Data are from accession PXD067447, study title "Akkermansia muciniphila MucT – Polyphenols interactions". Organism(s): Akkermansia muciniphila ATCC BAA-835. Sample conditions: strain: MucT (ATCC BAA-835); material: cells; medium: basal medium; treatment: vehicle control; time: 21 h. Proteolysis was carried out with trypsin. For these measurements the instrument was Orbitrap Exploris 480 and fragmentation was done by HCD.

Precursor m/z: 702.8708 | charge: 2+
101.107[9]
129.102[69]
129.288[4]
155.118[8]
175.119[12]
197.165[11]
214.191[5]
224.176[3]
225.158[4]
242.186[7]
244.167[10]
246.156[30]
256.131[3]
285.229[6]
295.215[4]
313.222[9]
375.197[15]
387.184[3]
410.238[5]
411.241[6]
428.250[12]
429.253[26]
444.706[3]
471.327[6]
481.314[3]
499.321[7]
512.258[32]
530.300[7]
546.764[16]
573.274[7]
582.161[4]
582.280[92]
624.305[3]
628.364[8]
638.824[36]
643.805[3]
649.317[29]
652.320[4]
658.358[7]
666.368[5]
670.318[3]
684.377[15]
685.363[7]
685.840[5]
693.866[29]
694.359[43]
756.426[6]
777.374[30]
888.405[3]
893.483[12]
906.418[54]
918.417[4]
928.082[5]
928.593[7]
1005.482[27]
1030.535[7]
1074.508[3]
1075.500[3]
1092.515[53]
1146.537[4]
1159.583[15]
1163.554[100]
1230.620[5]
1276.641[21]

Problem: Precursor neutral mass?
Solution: Subtract 1.00728 from the m/z and multiply the result by 2: 1403.727 Da.

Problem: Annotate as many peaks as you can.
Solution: y1 +R at 175.119, y2 +A at 246.156, y3 +E at 375.197, y4 +H at 512.258, y5 +H at 649.317, y6 +Q at 777.374, y7 +E at 906.418, y8 +V at 1005.482, y9 +S at 1092.515, y9(2+) at 546.764, y10 +A at 1163.554, y10(2+) at 582.280, y11 +I at 1276.641, y11(2+) at 638.824, b2 +KI at 242.186, b3 +A at 313.222, b5 +SV at 499.321, b6 +E at 628.364, b7 +Q at 756.426, b8 +H at 893.483, b9 +H at 1030.535, b10 +E at 1159.583, b11 +A at 1230.620, y7-18 at 888.405, y7-18(2+) at 444.706, y9-18 at 1074.508, y9-17 at 1075.500, y10-17 at 1146.537, y10-18(2+) at 573.274, b2-18 at 224.176, b2-17 at 225.158, b3-18 at 295.215, b5-18 at 481.314, a1 at 101.107, a2 at 214.191, a3 at 285.229, a5 at 471.327, precursor-18(2+) at 693.866, precursor-17(2+) at 694.359, ASVE internal at 387.184

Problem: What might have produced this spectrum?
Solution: KIASVEQHHEAR
Certainty: 99%
Competing matches: none in contention